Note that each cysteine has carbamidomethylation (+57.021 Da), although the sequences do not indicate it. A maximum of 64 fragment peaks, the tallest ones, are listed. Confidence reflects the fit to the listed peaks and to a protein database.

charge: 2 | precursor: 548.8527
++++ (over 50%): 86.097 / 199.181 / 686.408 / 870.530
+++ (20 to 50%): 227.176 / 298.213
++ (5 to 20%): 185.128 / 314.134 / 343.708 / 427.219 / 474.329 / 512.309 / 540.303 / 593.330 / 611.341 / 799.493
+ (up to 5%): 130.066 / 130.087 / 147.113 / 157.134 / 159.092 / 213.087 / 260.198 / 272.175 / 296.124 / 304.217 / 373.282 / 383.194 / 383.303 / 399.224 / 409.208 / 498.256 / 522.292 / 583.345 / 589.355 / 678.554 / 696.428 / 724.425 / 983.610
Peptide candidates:
* LIALPDTLIK (confident, 99%)
Molecular formula: C52H93N11O14 | Precursor error: +0.5 ppm | Explained intensity: 90% | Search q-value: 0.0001 | Species: Synechocystis sp. | Neutral mass: 1095.691 Da | Stretches of unproven order: none
Peak labels: {"y1": 147.113, "y2": 260.198, "y3": 373.282, "y4": 474.329, "y5": 589.355, "y6": 686.408, "y6(2+)": 343.708, "y7": 799.493, "y8": 870.530, "y9": 983.610, "b2": 227.176, "b3": 298.213, "b7": 724.425, "y1-NH3": 130.087, "a2": 199.181, "a7": 696.428, "internal-IA-CO": 157.134, "internal-IA": 185.128, "internal-PD": 213.087, "internal-PDT-H2O": 296.124, "internal-PDT": 314.134, "internal-LPDT": 427.219, "internal-PDTLI": 540.303, "immonium L/I": 86.097}

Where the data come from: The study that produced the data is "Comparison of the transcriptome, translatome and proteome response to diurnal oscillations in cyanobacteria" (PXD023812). This sample is of Synechocystis sp. PCC 6803 substr. GT-I origin. Experimental condition: strain: PCC 6803 substrain GT-I; material: cells; medium: BG-11; setting: turbidostat photobioreactor, artificial day-night light regime, 7% CO2. Proteins were cut into peptides with trypsin. Instrument = Q Exactive HF; fragmentation = HCD.